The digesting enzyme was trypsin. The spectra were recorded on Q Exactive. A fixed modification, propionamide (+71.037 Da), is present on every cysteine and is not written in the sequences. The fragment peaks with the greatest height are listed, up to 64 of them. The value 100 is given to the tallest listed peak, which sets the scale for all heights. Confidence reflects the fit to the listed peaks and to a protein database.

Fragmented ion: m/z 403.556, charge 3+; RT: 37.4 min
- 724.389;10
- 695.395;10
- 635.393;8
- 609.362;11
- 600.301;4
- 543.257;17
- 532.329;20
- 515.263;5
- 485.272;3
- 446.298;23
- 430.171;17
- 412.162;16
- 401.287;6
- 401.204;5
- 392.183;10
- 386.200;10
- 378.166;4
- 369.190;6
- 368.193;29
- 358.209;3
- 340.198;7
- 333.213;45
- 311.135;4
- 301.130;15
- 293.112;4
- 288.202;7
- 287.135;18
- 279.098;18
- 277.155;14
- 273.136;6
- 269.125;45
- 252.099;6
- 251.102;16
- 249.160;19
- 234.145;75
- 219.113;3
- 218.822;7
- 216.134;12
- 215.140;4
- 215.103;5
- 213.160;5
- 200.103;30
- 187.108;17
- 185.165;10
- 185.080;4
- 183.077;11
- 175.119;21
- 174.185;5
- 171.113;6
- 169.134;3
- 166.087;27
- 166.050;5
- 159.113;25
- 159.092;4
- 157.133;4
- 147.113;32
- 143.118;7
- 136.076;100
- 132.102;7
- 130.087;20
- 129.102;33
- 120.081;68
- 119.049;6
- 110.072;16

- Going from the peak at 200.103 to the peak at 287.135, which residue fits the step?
  Here the gap is 87.032, a match for serine (S) with its residue mass of 87.032.

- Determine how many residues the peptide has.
  Number of residues: 11.

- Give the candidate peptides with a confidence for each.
  AQSVVDYLVSK
Reliability: confident

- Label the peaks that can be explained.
  * 147.11 = y1 +K
* 234.15 = y2 +S
* 333.21 = y3 +V
* 446.30 = y4 +L
* 609.36 = y5 +Y
* 724.39 = y6 +D
* 200.10 = b2 +AQ
* 287.14 = b3 +S
* 386.20 = b4 +V
* 485.27 = b5 +V
* 600.30 = b6 +D
* 129.10 = y1-H2O
* 130.09 = y1-NH3
* 216.13 = y2-H2O
* 215.14 = y4-NH3^2
* 183.08 = b2-NH3
* 269.13 = b3-H2O
* 368.19 = b4-H2O
* 358.21 = a4
* 159.11 = int SV-CO
* 185.17 = int LV-CO
* 187.11 = int SV
* 213.16 = int LV
* 215.10 = int VD
* 249.16 = int YL-CO
* 251.10 = int DY-CO
* 277.16 = int YL
* 279.10 = int DY
* 378.17 = int VDY
* 392.18 = int DYL
* 401.20 = int SVVD
* 136.08 = immonium Y

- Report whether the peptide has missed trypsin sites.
  No.

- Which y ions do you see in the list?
  y1, y2, y3, y4, y5 and y6.

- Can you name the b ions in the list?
  b2, b3, b4, b5 and b6.

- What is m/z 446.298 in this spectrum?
  Peak at m/z 446.298, assigned y4: the last 4 residues (LVSK), charge 1+.